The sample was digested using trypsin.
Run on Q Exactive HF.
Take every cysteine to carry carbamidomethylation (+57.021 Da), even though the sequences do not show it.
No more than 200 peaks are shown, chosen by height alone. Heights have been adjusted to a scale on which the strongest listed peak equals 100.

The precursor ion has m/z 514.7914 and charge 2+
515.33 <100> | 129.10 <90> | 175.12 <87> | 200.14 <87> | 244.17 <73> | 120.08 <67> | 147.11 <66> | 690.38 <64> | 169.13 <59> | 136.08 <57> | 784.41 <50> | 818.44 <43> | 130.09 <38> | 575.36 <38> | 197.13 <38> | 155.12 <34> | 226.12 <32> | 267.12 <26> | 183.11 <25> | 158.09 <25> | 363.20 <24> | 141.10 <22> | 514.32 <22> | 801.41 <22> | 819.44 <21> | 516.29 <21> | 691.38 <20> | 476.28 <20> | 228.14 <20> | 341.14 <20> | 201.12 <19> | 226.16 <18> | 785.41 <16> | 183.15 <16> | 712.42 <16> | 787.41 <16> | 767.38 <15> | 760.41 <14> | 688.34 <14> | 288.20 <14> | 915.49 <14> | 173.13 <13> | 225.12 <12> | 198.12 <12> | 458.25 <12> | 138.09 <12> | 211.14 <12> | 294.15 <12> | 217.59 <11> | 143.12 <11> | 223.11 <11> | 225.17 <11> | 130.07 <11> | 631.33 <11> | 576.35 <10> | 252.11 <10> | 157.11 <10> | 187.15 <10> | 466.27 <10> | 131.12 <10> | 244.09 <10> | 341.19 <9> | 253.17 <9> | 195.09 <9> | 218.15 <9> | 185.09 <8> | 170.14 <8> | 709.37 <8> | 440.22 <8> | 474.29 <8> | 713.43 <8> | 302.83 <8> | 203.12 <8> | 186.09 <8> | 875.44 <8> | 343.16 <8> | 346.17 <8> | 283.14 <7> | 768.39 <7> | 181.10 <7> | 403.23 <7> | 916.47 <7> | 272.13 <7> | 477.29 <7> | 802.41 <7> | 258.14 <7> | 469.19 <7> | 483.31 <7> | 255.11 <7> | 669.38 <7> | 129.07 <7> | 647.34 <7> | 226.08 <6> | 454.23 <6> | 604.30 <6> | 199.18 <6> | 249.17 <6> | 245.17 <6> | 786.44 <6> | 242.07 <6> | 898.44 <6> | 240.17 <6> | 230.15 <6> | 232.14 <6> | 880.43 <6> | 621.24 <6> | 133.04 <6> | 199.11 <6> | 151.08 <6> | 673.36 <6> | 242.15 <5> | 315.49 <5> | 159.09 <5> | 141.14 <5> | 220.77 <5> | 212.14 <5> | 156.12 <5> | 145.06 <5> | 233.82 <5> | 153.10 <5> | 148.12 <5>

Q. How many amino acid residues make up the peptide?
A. Number of residues: 9.

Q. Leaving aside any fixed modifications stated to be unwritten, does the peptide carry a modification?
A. The answer is no.

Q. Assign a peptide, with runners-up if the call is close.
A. IPQDVISTR, probability 0.99

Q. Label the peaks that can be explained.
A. 157.11 = y1-H2O, 158.09 = y1-NH3, 175.12 = y1, 183.15 = a2, 211.14 = b2, 341.14 = int(PQD), 343.16 = int(QDV), 346.17 = y3-NH3, 363.20 = y3, 440.22 = int(PQDV), 454.23 = b4, 458.25 = y8 2+, 476.28 = y4, 477.29 = y4 M+1, 575.36 = y5, 690.38 = y6, 691.38 = y6 M+1, 801.41 = y7-NH3, 802.41 = y7-NH3 M+1, 818.44 = y7, 819.44 = y7 M+1, 915.49 = y8

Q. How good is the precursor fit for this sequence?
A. The mass error is +2.0 ppm, as the calculated m/z is 514.7904.